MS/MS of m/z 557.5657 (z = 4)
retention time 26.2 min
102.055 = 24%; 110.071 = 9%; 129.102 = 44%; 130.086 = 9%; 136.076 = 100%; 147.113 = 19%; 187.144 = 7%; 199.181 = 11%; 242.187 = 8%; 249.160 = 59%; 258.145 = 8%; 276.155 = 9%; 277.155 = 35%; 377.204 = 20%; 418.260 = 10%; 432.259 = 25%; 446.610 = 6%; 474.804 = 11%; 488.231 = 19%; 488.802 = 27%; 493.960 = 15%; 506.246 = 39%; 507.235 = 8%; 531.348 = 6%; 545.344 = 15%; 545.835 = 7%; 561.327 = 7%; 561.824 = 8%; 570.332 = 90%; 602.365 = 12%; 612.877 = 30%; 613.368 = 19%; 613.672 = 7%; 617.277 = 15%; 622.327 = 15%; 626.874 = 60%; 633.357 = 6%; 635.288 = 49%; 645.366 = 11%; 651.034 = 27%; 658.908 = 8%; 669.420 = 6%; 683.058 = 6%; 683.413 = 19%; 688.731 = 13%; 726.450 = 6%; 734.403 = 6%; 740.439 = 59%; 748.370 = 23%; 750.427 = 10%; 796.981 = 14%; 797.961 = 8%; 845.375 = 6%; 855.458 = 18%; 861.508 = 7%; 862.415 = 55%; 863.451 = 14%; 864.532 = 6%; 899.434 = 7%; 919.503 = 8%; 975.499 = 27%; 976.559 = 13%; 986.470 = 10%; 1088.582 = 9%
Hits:
1) YLLKDKAGIHIINLEETEK | high
Precursor mass error: +3.5 ppm | Matched intensity: 74% | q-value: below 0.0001 | Taxon: Akkermansia muciniphila | Observed mass: 2226.234 Da | Order not fixed by the main ion series: K6-H10
Marked peaks:
102.055 = 24% = E immonium; 110.071 = 9% = H immonium; 129.102 = 44% = y1-18; 130.086 = 9% = y1-17; 136.076 = 100% = Y immonium; 147.113 = 19% = y1; 187.144 = 7% = n/a; 199.181 = 11% = n/a; 242.187 = 8% = int LK; 249.160 = 59% = a2; 258.145 = 8% = y2-18; 276.155 = 9% = y2; 277.155 = 35% = b2; 377.204 = 20% = y3; 418.260 = 10% = n/a; 432.259 = 25% = n/a; 446.610 = 6% = n/a; 474.804 = 11% = n/a; 488.231 = 19% = y4-18; 488.802 = 27% = n/a; 493.960 = 15% = b13(3+); 506.246 = 39% = y4; 507.235 = 8% = n/a; 531.348 = 6% = n/a; 545.344 = 15% = n/a; 545.835 = 7% = n/a; 561.327 = 7% = b10-18(2+); 561.824 = 8% = b10-17(2+); 570.332 = 90% = b10(2+); 602.365 = 12% = n/a; 612.877 = 30% = n/a; 613.368 = 19% = n/a; 613.672 = 7% = n/a; 617.277 = 15% = y5-18; 622.327 = 15% = n/a; 626.874 = 60% = b11(2+); 633.357 = 6% = b5; 635.288 = 49% = y5; 645.366 = 11% = n/a; 651.034 = 27% = y17(3+); 658.908 = 8% = n/a; 669.420 = 6% = n/a; 683.058 = 6% = n/a; 683.413 = 19% = b12(2+); 688.731 = 13% = y18(3+); 726.450 = 6% = n/a; 734.403 = 6% = n/a; 740.439 = 59% = b13(2+); 748.370 = 23% = y6; 750.427 = 10% = n/a; 796.981 = 14% = b14(2+); 797.961 = 8% = n/a; 845.375 = 6% = n/a; 855.458 = 18% = y15(2+); 861.508 = 7% = b15(2+); 862.415 = 55% = y7; 863.451 = 14% = n/a; 864.532 = 6% = n/a; 899.434 = 7% = n/a; 919.503 = 8% = y16(2+); 975.499 = 27% = y8; 976.559 = 13% = n/a; 986.470 = 10% = n/a; 1088.582 = 9% = y9

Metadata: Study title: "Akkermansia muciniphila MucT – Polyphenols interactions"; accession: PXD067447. Organism: Akkermansia muciniphila ATCC BAA-835. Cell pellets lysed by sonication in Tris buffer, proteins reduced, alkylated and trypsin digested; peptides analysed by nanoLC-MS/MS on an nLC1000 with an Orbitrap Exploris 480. Conditions of this sample: strain: MucT (ATCC BAA-835); material: cells; medium: basal medium; treatment: vehicle control; time: 21 h. Peptides were generated by digestion with trypsin. The instrument in this experiment was Orbitrap Exploris 480; ions were fragmented by HCD.